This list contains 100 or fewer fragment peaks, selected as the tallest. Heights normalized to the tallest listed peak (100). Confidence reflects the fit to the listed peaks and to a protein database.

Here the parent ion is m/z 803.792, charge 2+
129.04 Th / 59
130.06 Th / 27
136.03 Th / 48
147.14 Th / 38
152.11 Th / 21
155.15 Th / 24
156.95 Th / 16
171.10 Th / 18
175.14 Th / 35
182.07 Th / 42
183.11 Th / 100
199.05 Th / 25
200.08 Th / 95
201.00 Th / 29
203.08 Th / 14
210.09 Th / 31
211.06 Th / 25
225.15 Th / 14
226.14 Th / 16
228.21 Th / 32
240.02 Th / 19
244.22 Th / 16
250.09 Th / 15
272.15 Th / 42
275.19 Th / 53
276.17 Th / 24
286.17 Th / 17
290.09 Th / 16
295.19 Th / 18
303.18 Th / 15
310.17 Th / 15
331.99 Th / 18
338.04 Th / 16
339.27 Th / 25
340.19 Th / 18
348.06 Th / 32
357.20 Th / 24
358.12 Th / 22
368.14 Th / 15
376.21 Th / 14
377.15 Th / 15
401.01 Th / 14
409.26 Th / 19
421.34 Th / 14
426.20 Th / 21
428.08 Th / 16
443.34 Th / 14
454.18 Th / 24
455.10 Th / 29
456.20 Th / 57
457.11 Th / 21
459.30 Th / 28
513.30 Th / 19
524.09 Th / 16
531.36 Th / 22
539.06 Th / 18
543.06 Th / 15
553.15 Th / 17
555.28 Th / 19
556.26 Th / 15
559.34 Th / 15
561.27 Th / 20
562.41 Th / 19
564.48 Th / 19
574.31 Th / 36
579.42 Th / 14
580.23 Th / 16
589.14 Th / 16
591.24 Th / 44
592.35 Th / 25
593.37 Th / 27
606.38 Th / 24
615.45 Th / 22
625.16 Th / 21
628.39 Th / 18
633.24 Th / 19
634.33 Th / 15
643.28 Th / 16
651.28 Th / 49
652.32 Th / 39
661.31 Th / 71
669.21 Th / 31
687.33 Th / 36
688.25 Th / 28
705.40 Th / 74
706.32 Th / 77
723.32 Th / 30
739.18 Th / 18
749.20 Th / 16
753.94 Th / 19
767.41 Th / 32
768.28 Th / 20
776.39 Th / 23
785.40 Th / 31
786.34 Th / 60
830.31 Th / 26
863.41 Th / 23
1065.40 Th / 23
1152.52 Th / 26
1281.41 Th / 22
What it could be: {"QVESSDSDSDS[Phospho]DGAK": 0.85, "QVESSDSDS[Phospho]DSDGAK": 0.15}
Too few site-determining ions to place the modification firmly.
Mods: phosphorylation on S11
Molecular formula: C57H92N17O35P
Explained intensity: 26%
From protein: Intron Large complex component GCFC2 (Gcfc2, Q8BKT3)
Residues: 13-27
Taxon: Mus musculus
Residues the ladder does not order: Q1-V2, D6-D12, G13-A14
Marked peaks (first sequence):
- y1-H2O, 129.04
- y1, 147.14
- a2 or y2-H2O, 200.08
- b2-H2O, 210.09
- b2, 228.21
- y3, 275.19
- b3-H2O, 339.27
- b3, 357.20
- b4-H2O, 426.20
- y5-H3PO4, 459.30
- b5-H2O, 513.30
- b5, 531.36
- y6-H3PO4, 574.31
- b6-H2O, 628.39
- y7-H3PO4, 661.31
- y8-H3PO4, 776.39
- b8-H2O, 830.31
- y9-H3PO4, 863.41
- y11-H3PO4, 1065.40
- y12-H3PO4, 1152.52
- y13-H3PO4, 1281.41

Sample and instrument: The sample originates from Mus musculus. Acquisition instrument: Orbitrap Fusion Lumos. Fragment tolerance: 0.5 m/z.